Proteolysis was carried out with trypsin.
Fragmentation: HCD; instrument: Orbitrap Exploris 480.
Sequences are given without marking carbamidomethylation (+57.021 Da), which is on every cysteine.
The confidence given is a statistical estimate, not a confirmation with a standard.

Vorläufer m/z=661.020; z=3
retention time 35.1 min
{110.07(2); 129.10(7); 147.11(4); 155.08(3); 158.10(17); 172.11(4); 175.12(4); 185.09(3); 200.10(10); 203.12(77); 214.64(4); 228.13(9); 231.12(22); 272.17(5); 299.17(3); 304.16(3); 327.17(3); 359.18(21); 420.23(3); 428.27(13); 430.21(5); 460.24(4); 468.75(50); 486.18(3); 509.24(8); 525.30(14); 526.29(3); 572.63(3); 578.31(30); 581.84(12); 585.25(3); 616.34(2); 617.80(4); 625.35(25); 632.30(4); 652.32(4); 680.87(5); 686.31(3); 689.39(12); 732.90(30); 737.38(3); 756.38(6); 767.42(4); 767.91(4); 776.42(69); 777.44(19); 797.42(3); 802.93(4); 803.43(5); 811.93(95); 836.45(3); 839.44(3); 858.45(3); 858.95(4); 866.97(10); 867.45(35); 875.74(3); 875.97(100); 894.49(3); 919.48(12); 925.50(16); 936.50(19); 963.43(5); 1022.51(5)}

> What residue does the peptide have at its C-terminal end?
Arginine, written R.

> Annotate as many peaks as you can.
[(175.12, "y1 +R"), (272.17, "y2 +P"), (428.27, "y3 +R"), (214.64, "y3++"), (839.44, "y7"), (420.23, "y7++"), (936.50, "y8 +P"), (468.75, "y8++"), (525.30, "y9++ +L"), (581.84, "y10++ +L"), (625.35, "y11++ +S"), (689.39, "y12++ +Q"), (732.90, "y13++ +S"), (776.42, "y14++ +S"), (811.93, "y15++ +A"), (875.97, "y16++ +Q"), (925.50, "y17++ +V"), (231.12, "b2 +MV"), (359.18, "b3 +Q"), (430.21, "b4 +A"), (919.48, "y8-NH3"), (460.24, "y8-NH3++"), (680.87, "y12-NH3++"), (767.42, "y14-H2O++"), (767.91, "y14-NH3++"), (802.93, "y15-H2O++"), (803.43, "y15-NH3++"), (867.45, "y16-NH3++"), (203.12, "a2"), (172.11, "internal QA-CO"), (200.10, "internal QA"), (228.13, "internal VQ"), (299.17, "internal VQA"), (509.24, "internal PPAQD")]

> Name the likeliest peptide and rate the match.
MVQASSQSLLPPAQDRPR
Confidence: 0.90
Other contenders: none

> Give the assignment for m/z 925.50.
At m/z 925.50 the ion is y17++, which denotes the last 17 residues (VQASSQSLLPPAQDRPR), charge 2+.